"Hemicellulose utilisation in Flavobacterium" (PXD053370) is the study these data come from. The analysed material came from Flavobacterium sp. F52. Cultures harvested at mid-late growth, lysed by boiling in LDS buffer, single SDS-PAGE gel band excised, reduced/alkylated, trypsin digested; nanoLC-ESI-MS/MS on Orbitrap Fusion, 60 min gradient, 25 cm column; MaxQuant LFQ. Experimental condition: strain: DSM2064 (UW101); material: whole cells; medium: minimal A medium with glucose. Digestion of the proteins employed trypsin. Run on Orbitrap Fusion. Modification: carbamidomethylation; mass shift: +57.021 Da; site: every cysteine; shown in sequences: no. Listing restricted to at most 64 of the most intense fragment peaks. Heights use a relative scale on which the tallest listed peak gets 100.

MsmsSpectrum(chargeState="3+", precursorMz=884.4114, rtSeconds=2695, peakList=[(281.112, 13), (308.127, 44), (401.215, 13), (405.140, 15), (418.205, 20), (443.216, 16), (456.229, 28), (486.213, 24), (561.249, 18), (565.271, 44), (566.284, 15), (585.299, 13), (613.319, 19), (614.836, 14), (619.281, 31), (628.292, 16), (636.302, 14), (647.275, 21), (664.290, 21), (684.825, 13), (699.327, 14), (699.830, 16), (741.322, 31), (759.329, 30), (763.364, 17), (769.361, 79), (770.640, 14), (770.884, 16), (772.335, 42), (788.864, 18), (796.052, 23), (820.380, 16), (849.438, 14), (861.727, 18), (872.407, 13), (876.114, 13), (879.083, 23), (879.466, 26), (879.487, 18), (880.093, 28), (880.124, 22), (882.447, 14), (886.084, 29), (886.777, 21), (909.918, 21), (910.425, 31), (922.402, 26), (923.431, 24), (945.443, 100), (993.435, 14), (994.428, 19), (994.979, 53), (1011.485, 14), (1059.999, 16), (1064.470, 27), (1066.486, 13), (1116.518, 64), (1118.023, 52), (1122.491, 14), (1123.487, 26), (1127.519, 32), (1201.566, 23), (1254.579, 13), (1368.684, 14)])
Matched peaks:
| m/z | ion |
|---|---|
| 418.21 | y3 |
| 456.23 | b5 |
| 565.27 | y4 |
| 619.28 | y10-NH3++ |
| 741.32 | b8-H2O |
| 759.33 | b8 |
| 769.36 | y6 |
| 882.45 | y7 |
| 922.40 | b9 |
| 993.44 | b10 |
| 1011.49 | y8 |
| 1064.47 | b11 |
| 1254.58 | y10 |
Match: [Delta:H(2)C(2)]-AGGIMSSEYAAGYIQDELGFFENR, probability 35%